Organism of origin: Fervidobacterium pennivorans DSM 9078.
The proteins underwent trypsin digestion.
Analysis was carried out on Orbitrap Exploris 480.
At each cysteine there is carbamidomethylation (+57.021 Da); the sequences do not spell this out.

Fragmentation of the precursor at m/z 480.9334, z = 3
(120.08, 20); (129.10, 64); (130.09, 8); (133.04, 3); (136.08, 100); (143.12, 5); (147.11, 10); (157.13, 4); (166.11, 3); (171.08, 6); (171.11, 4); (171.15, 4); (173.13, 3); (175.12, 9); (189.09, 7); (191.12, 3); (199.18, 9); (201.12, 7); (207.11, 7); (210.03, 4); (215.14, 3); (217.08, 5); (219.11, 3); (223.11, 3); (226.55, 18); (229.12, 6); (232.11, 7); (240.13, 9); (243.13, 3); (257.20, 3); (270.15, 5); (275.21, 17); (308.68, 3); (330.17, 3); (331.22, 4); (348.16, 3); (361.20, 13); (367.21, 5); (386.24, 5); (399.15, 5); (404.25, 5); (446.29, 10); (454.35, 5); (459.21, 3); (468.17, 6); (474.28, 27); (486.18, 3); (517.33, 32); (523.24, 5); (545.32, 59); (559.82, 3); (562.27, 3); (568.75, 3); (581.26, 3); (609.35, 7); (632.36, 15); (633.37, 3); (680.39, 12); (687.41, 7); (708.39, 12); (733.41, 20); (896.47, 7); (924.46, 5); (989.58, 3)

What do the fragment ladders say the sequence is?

In neutral form, the 3+ precursor at m/z 480.9334 has a mass of 1439.778 Da.

y series, C-terminal end first, starting from the mass of water plus a proton (19.018):
y1 147.11: +128.09 = K
y2 275.21: +128.10 = K
y3 404.25: +129.04 = E
y5 632.36: +228.11 = possibly D + L/I, or E + V, or M + P (order not shown)
y6 733.41: +101.05 = T
y7 896.47: +163.06 = Y
Remainder from the last y ion to MH+: 544.32 = a gap (residues unknown)

From the N-terminus, the b series, with one proton (1.007) as its origin:
b? 361.20: +360.19 = a gap (residues unknown)
b? 474.28: +113.08 = L/I
b? 545.32: +71.04 = A
b? 708.39: +163.07 = Y
b? 924.46: +216.07 = possibly D + T, or E + S (order not shown)

From b 924.46, y 632.36 and the neutral mass: 115.03 = D
From b 924.46, y 404.25 and the neutral mass: 113.08 = L/I

These steps get as far as [360.19]LAYTDLEKK, leaving the gaps open. L stands for leucine or isoleucine, which have the same mass.

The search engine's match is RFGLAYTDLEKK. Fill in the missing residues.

RFG weighs 360.191, for the gap of 360.19.
The whole peptide comes to 1439.777 Da, against 1439.778 measured.

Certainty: secure, 99%
Peak assignments: 120.08 is immonium F, 129.10 is y1-H2O, 130.09 is y1-NH3, 136.08 is immonium Y, 143.12 is int(GL-CO), 147.11 is y1, 171.11 is int(GL), 189.09 is int(TD-CO), 201.12 is int(DL-CO), 215.14 is int(LE-CO), 217.08 is int(TD), 229.12 is int(DL), 243.13 is int(LE), 257.20 is y2-H2O, 275.21 is y2, 330.17 is int(TDL), 361.20 is b3, 367.21 is y6^2+, 386.24 is y3-H2O, 404.25 is y3, 446.29 is a4, 459.21 is int(TDLE), 474.28 is b4, 517.33 is a5, 545.32 is b5, 632.36 is y5, 680.39 is a6, 708.39 is b6, 733.41 is y6, 896.47 is y7, 924.46 is b8